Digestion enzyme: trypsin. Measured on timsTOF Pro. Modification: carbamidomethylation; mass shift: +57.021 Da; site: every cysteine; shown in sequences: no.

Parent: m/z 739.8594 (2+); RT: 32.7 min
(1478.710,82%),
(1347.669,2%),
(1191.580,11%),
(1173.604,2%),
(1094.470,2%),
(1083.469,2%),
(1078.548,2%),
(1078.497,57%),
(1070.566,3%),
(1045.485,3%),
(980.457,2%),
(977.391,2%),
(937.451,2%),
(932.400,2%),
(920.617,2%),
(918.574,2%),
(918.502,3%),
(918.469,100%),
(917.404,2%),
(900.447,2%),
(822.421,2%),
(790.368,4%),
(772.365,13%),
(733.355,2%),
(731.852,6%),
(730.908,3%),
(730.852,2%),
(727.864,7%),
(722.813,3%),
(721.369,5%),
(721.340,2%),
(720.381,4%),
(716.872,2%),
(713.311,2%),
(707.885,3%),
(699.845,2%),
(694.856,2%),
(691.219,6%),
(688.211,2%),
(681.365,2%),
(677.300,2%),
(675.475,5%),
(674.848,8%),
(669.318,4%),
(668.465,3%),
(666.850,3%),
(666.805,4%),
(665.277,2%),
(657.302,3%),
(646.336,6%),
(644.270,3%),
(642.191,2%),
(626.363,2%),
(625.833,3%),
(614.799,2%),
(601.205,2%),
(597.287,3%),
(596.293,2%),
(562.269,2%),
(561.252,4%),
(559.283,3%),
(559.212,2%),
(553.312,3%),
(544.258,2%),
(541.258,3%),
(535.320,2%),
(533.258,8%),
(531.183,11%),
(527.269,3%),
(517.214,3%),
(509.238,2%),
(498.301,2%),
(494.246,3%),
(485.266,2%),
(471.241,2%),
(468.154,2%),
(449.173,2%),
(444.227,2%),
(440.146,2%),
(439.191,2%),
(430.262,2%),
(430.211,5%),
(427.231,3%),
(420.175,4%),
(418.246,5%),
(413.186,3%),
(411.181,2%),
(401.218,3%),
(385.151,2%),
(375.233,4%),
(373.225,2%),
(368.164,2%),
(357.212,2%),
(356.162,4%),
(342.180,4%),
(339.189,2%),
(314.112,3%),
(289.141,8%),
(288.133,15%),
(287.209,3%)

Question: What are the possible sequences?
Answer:
1. MGVLCPTGCDLKK, 99%

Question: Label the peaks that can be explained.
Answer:
b3+ 288.133
int. DLK 357.212
a4+ 373.225
b4+ 401.218
int. GVLC 430.211
int. PTGCD 531.183
a5+ 533.258
b5+ 561.252
y10++ 596.293
int. PTGCDL 644.270
b12++ 666.805
precursor-H2O++ 730.852
y8-H2O+ 900.447
y8+ 918.469
y9+ 1078.497
y10+ 1191.580
y12+ 1347.669
precursor+ 1478.710

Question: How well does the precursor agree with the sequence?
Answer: We calculate m/z 739.8618, so the error is -3.3 ppm.

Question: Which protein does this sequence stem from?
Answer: Fibrinogen beta chain (A0A8C2EXH2, Cyprinus carpio), residues 99 to 111 (other genes whose proteins hold it: 10).

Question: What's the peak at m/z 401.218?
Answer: The m/z 401.218 peak is b4+, meaning the first 4 residues (MGVL), charge 1+.

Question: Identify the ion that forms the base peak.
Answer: m/z 918.469: y8+, the last 8 residues (PTGCDLKK), charge 1+.